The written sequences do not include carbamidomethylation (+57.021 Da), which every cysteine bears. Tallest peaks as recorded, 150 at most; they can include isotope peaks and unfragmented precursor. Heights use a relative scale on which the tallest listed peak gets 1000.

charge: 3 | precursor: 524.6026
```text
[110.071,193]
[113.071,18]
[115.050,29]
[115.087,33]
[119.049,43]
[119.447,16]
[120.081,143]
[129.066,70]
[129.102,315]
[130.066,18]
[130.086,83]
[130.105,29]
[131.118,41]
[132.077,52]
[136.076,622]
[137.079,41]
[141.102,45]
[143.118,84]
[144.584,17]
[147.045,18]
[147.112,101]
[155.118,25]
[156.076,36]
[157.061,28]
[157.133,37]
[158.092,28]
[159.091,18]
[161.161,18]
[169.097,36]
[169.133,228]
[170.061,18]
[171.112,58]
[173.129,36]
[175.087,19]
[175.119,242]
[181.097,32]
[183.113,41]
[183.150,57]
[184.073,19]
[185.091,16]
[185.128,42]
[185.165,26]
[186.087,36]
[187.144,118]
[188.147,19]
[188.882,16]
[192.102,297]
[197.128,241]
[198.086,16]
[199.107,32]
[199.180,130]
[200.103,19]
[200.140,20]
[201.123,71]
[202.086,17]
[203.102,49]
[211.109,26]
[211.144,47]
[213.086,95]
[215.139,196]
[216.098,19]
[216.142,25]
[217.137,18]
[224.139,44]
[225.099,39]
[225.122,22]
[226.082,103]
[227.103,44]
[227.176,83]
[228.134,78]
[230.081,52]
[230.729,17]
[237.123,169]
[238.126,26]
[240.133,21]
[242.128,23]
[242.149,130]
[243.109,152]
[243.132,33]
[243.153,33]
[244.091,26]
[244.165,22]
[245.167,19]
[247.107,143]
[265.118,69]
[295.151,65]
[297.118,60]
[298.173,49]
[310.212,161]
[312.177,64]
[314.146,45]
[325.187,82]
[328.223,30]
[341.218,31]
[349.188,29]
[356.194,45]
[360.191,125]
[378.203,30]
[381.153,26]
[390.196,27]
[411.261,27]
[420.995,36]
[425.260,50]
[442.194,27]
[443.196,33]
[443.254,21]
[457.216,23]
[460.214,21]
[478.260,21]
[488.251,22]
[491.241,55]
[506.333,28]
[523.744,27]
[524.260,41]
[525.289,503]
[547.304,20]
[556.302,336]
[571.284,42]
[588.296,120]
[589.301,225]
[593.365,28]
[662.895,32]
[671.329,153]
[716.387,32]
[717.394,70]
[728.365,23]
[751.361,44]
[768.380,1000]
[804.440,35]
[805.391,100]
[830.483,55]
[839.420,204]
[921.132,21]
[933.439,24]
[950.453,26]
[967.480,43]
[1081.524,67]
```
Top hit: YTLLNQAPDMLHR
Match confidence: 0.99
Error: -4.2 ppm
Matched intensity: 52%
Bond coverage: 11 of 12
Source protein: Ras GTPase-activating protein-binding protein 1 (G3bp1, D3ZYS7)
Position in protein: 20-32
Measured neutral mass: 1570.786 Da
Specificity: one end was not made by the enzyme
Residues whose order the peaks leave open: Y1-T2
Identified fragments: y6 768.380; imm(Y) 136.076; y4 556.302; y1 175.119; internal TL-H2O 197.128; y7 839.420; internal TL 215.139; imm(H) 110.071; a2 237.123; internal TLL-H2O 310.212; y5 671.329; internal NQ 243.109; b2-H2O 247.107; internal LL-CO 199.180; b3-H2O 360.191; b5-NH3 588.296; internal TL-CO 187.144; internal PD 213.086; internal LL 227.176; internal LN 228.134; b2 265.118; y9 1081.524; y2-NH3 295.151; y2 312.177; y3 425.260; internal LNQ 356.194; internal AP-CO 141.102; internal NQA 314.146; y6-NH3 751.361; y8 967.480; imm(Y) M+1 137.079; internal AP 169.097; internal LLN 341.218; b3 378.203; internal TLL 328.223; y1-NH3 158.092; a2 M+1 238.126; y8-NH3 950.453; internal TL M+1 216.142; internal LN-CO 200.140; internal TL-CO M+1 188.147; internal QA 200.103; internal PD-CO 185.091

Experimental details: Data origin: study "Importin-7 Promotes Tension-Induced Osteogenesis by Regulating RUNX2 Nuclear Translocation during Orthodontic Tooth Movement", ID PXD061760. The sample was taken from Rattus norvegicus. The enzyme used for digestion was trypsin. The instrument was Q Exactive. Fragments with a clear isotope pattern were recalculated as singly charged ions.